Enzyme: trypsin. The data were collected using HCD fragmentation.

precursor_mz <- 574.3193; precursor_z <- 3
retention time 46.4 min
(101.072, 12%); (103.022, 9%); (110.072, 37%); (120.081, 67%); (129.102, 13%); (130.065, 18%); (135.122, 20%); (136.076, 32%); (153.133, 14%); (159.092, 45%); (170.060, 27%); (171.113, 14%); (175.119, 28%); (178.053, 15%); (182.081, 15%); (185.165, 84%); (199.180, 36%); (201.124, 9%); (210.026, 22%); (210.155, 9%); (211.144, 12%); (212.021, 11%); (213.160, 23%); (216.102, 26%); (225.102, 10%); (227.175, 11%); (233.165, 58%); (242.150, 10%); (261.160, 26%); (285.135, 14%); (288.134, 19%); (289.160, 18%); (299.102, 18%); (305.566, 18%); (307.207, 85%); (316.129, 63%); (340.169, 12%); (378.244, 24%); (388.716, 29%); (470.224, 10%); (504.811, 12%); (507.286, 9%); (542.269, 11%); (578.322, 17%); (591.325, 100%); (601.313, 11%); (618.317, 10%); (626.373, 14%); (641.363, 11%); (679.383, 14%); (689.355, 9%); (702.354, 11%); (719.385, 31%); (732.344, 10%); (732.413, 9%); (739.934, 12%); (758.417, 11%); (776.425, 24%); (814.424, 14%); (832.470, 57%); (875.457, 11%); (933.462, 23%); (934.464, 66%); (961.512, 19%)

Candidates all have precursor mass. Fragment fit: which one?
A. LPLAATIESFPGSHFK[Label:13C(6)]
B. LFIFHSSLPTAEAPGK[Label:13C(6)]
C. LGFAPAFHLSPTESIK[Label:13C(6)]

(B)
Tally of matched b and y ions: 2 for A, 9 for B and 3 for C.

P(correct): 99%
Annotation:
* 110.07 = imm. H
* 120.08 = imm. F
* 135.12 = y1-H2O
* 153.13 = y1
* 210.16 = y2
* 233.17 = a2
* 261.16 = b2
* 307.21 = y3
* 378.24 = y4
* 388.72 = y8²⁺
* 470.22 = PTAEA internal
* 507.29 = y5
* 578.32 = y6
* 758.42 = y8-H2O
* 776.43 = y8
* 814.42 = b7-H2O